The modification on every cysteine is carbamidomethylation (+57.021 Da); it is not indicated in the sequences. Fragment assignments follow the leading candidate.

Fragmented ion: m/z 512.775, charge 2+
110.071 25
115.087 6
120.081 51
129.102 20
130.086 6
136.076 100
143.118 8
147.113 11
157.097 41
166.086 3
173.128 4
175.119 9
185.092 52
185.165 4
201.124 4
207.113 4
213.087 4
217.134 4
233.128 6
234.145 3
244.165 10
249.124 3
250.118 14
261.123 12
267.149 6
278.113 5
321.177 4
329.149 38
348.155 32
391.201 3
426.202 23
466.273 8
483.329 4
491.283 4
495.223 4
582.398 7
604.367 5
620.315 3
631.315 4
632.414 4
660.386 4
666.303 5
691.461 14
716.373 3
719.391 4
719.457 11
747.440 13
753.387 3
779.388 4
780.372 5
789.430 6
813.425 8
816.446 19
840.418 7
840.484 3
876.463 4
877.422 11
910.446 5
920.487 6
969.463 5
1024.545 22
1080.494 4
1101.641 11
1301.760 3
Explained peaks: 120.081: imm(F), 129.102: y1-H2O, 130.086: y1-NH3, 136.076: imm(Y), 147.113: y1, 244.165: y2, 250.118: a2, 278.113: b2, 391.201: b6++, 632.414: y5, 747.440: y6, 1024.545: p
Sequence: NYDLFKPK [0.95]
Modified residues: none
Monoisotopic mass: 1023.5389 Da
Share of listed intensity explained: 35%
Backbone bonds with an ion: 4 of 7
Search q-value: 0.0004
Measured neutral mass: 1023.535 Da

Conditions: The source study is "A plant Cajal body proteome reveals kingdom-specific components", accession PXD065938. The sample material stems from Nicotiana benthamiana. The sample: material: leaf nuclear fractions and isolated Cajal bodies; extract: fluorescence-activated sorted nuclei and particles, crosslink reversed; method: label-free, Orbitrap Exploris 480, top20 HCD; pooled peak list. The protease used was trypsin. Where isotope peaks gave a fragment's charge, it was converted to its singly charged m/z.